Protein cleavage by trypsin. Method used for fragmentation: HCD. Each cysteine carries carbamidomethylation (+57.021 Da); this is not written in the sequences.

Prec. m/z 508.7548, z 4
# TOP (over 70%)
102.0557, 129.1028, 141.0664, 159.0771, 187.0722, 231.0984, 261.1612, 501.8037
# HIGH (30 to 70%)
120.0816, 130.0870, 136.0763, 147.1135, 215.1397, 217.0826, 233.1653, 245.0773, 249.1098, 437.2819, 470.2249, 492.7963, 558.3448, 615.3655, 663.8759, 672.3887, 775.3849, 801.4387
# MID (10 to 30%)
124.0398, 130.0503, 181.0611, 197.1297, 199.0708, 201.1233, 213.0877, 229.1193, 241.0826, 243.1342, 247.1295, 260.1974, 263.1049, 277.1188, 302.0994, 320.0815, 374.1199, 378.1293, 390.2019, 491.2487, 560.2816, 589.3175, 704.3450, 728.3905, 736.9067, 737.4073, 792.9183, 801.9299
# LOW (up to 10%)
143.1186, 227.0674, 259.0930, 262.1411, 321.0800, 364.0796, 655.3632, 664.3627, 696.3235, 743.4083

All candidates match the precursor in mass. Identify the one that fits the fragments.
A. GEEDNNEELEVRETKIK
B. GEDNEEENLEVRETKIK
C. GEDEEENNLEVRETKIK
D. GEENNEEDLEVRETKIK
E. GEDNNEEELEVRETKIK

C (GEDEEENNLEVRETKIK). Match counts for b and y ions: 7 for A, 8 for B, 11 for C, 7 for D and 7 for E.

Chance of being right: 0.99
Labelled peaks:
mz,ion
102.0557,Imm-E
129.1028,y1-H2O
130.0870,y1-NH3
147.1135,y1
159.0771,a2
187.0722,b2
260.1974,y2
302.0994,b3
374.1199,int EDE
437.2819,y7++
492.7963,y8-H2O++
501.8037,y8++
558.3448,y9++
615.3655,y10++
663.8759,y11-NH3++
672.3887,y11++
728.3905,y12-NH3++
736.9067,y12++
737.4073,y12++ M+1
792.9183,y13-NH3++
801.4387,y13++